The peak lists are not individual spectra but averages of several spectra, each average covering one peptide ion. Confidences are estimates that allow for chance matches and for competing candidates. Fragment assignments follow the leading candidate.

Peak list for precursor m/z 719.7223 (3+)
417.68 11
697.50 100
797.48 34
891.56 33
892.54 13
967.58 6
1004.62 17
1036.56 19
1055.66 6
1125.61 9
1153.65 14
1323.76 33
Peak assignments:
- y6, 697.50
- y7^2+, 417.68
- y8, 891.56
- y9, 1004.62
- b9, 797.48
- b11, 967.58
- b13, 1153.65
- b15, 1323.76
- b12-H2O, 1036.56
Top candidate: RGAAGATPDLGSVLGHPTPNLR
How sure: probable
Mods: none
Molecular formula: C92H153N31O29
Intensity explained: 90%
Bond coverage: 6 of 21
Stretches of unproven order: R1-D9, L10-G11, S12-V13, P17-R22

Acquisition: Sample: Zea mays. Fragmentation: HCD. Expect fragment mass errors of up to 0.5 m/z.